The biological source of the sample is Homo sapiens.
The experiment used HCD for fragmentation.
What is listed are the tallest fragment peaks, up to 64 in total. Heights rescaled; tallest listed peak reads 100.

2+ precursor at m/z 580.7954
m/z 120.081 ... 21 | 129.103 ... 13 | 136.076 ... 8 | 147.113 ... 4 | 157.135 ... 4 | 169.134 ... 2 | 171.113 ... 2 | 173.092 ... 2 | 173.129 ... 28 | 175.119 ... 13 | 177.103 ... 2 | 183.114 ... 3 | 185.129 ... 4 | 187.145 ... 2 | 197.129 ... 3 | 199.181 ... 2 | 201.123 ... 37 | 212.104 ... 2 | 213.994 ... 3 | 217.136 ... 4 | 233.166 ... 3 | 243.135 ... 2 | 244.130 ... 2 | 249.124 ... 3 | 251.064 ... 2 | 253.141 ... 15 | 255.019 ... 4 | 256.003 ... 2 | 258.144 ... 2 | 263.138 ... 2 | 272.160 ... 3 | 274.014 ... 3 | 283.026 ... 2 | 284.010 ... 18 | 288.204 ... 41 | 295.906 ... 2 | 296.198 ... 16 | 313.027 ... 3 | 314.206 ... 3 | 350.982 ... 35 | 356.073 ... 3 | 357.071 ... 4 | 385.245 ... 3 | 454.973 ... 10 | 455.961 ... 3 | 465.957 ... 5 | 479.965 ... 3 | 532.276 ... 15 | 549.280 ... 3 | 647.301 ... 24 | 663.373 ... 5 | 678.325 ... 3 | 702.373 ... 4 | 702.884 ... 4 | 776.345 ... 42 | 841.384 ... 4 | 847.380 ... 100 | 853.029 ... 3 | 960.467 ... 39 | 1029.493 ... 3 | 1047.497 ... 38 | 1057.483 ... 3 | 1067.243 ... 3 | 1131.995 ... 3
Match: ISIAEDEDLR [0.99]
Precursor mass error: +3.6 ppm; Cleavages seen: 8 of 9
Peak assignments: 847.380 (y7), 776.345 (y6), 288.204 (y2), 960.467 (y8), 1047.497 (y9), 201.123 (b2), 173.129 (a2), 647.301 (y5), 296.198 (b3-H2O), 532.276 (y4), 175.119 (y1), 157.135 (IA-CO internal), 185.129 (IA internal), 183.114 (b2-H2O), 385.245 (b4), 1029.493 (y9-H2O), 272.160 (SIA internal), 314.206 (b3)